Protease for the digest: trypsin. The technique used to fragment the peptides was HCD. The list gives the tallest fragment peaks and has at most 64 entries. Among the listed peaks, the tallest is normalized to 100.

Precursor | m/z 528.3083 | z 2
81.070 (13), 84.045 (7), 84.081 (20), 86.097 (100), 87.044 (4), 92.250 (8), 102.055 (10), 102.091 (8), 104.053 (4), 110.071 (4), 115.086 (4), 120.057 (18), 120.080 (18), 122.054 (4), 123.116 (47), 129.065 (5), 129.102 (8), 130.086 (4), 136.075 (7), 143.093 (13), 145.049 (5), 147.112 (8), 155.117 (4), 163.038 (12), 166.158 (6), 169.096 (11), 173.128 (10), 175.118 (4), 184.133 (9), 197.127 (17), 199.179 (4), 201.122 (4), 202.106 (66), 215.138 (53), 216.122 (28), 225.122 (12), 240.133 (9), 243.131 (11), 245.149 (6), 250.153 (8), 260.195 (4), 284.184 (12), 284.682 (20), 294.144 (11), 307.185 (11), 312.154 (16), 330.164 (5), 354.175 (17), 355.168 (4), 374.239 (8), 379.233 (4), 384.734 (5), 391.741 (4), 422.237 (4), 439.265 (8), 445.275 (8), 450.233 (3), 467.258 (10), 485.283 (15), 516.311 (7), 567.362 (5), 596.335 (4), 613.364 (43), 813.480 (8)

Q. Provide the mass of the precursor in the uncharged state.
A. Subtract 1.00728 from the m/z and multiply the result by 2: 1054.602 Da.

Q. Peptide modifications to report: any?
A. None.

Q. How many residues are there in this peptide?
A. Number of residues: 10.

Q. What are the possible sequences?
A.
1. ELSLPAANLK - firm, 99%

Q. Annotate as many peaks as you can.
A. y1 147.11, y2 260.20, y3 374.24, y4 445.28, y5 516.31, y6 613.36, y6(2+) 307.19, y8 813.48, b2 243.13, b3 330.16, y1-H2O 129.10, y1-NH3 130.09, y6-NH3 596.34, b2-H2O 225.12, b3-H2O 312.15, a1 102.06, a2 215.14, internal PAA 240.13, internal PAAN 354.18, internal PAANL 467.26, immonium E-H2O 84.05, immonium K-NH3 84.08, immonium L/I 86.10

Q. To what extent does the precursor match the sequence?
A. Taking 528.3084 as the calculated m/z, the error equals -0.2 ppm.